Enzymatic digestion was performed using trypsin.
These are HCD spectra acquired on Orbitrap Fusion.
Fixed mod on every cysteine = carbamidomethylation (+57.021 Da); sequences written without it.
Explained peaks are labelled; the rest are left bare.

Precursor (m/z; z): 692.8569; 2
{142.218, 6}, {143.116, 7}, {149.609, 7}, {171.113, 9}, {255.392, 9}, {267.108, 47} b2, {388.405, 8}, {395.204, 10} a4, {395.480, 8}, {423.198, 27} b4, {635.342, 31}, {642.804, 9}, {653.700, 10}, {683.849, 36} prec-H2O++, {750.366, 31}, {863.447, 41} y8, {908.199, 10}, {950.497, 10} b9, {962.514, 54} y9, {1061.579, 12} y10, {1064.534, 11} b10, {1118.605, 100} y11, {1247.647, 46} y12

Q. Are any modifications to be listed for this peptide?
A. The answer is no.

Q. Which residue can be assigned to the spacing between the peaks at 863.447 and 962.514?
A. The difference is 99.067, which corresponds to valine (V), residue mass 99.068.

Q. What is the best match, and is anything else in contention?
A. HEGVVIDSINSSK
Assignment confidence: 0.99

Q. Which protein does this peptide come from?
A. FtsX-like permease family protein (FEAC_14960, A0A0D8FUV1), residues 879 to 891.

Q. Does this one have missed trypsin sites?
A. Zero.